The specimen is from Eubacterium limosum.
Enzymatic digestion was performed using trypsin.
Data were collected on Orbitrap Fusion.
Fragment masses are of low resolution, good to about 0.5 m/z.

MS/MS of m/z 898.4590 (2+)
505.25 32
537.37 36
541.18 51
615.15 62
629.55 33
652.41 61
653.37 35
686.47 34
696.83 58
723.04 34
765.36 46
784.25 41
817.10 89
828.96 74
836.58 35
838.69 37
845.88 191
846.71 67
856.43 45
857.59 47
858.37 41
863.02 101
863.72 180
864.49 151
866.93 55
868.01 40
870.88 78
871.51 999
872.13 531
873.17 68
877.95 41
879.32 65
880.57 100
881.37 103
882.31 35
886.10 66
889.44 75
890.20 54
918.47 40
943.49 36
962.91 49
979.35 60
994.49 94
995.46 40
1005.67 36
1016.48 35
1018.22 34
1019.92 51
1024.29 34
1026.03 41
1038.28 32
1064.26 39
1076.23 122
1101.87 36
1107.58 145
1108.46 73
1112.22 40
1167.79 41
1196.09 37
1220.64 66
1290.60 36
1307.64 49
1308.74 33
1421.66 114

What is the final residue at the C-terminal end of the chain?
K, that is, lysine.

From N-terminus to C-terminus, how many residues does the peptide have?
Peptide length = 16 residues.

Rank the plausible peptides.
SSTVNSILDNIDNLYK
ID confidence: 99%
Next best: -

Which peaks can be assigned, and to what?
y4 at 537.37; y5 at 652.41; y6 at 765.36; y8 at 994.49; y9 at 1107.58; y10 at 1220.64; y11 at 1307.64; y12 at 1421.66; y15-H2O²⁺ at 845.88; y8 M+1 at 995.46; y9 M+1 at 1108.46; y11 M+1 at 1308.74